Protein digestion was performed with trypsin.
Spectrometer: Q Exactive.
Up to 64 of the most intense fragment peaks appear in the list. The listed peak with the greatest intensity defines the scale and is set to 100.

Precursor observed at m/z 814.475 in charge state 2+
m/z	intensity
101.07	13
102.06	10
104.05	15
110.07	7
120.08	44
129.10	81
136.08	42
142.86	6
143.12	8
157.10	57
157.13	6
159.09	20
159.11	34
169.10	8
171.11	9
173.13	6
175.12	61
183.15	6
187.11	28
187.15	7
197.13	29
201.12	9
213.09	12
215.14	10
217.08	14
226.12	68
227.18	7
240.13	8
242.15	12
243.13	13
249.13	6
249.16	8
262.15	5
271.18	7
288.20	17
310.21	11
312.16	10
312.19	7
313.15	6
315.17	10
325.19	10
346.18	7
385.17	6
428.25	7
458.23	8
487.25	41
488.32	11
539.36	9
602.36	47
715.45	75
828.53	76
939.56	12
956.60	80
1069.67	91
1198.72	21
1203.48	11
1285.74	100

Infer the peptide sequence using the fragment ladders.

Precursor at m/z 814.475 and 2+, hence neutral mass 1626.935 Da.

y series, read from the C-terminus, beginning at water plus a proton (19.018):
y1 175.12: +156.10 = R
y2 288.20: +113.08 = L/I
y4 488.32: +200.12 = possibly L/I + S, or T + V (order not shown)
y5 602.36: +114.04 = N
y6 715.45: +113.09 = L/I
y7 828.53: +113.08 = L/I
y8 956.60: +128.07 = Q
y9 1069.67: +113.07 = L/I
y10 1198.72: +129.05 = E
y11 1285.74: +87.02 = S
From the last y ion up to MH+: 342.20 = residues not identified by this step

From these steps alone: [342.20]SELQLLN[200.12]LR. Mass does not tell L from I, so L stands for either.

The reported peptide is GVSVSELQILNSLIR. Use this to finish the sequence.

342.20: GVSV, 342.190 by calculation
200.12: SL, 200.116 by calculation
Peptide mass: 1626.930 Da (calculated).

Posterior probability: 0.99
Ion assignments:
imm(Q) 101.07
imm(E) 102.06
a2+ 129.10
b2+ 157.10
internal-VS-CO 159.11
internal-VS-H2O 169.10
internal-SL-CO 173.13
y1+ 175.12
internal-VS 187.11
internal-SL 201.12
internal-EL-CO 215.14
internal-SE 217.08
b3-H2O+ 226.12
internal-IL 227.18
internal-LQ 242.15
internal-EL 243.13
y2-NH3+ 271.18
y2+ 288.20
internal-LNS 315.17
b4-H2O+ 325.19
internal-ILNS 428.25
y4+ 488.32
y5+ 602.36
y6+ 715.45
y7+ 828.53
y8-NH3+ 939.56
y8+ 956.60
y9+ 1069.67
y10+ 1198.72
y11+ 1285.74